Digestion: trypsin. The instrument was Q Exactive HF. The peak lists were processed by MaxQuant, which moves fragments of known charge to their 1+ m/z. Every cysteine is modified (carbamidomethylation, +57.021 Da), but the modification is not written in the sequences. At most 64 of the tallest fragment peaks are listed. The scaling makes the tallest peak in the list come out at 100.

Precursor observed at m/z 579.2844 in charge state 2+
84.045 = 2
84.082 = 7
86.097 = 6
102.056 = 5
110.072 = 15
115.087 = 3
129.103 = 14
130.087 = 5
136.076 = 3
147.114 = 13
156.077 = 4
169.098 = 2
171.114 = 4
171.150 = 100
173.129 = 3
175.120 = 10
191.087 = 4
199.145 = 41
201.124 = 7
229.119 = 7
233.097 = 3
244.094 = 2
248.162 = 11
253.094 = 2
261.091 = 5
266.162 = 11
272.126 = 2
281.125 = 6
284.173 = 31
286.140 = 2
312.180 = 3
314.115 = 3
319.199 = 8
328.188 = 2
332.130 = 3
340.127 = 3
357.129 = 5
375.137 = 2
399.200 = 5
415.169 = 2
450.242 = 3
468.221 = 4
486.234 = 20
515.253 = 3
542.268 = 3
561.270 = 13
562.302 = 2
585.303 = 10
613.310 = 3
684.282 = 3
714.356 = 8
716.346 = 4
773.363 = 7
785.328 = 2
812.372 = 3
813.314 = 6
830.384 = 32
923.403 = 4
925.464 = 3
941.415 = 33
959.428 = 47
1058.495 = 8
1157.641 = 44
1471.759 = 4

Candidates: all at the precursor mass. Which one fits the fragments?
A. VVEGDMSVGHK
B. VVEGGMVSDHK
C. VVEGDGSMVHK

B: VVEGGMVSDHK. Matched b and y ions by option: 8 for A, 12 for B and 8 for C.

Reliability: 99%
Annotation:
y(1) 147.114
y(2) 284.173
y(3) 399.200
y(4) 486.234
y(5) 585.303
y(6) 716.346
y(7) 773.363
y(8) 830.384
y(9) 959.428
y(10) 1058.495
b(2) 199.145
b(3) 328.188
y(1)-H2O 129.103
y(1)-NH3 130.087
y(2)-H2O 266.162
y(4)-H2O 468.221
y(8)-H2O 812.372
y(9)-H2O 941.415
a(2) 171.150
internal-VE-CO 201.124
internal-VE 229.119
internal-EGG 244.094
internal-DH 253.094
internal-VEG 286.140
internal-SDH 340.127
internal-EGGM 375.137
imm(E-H2O) 84.045
imm(K-NH3) 84.082
imm(E) 102.056
imm(H) 110.072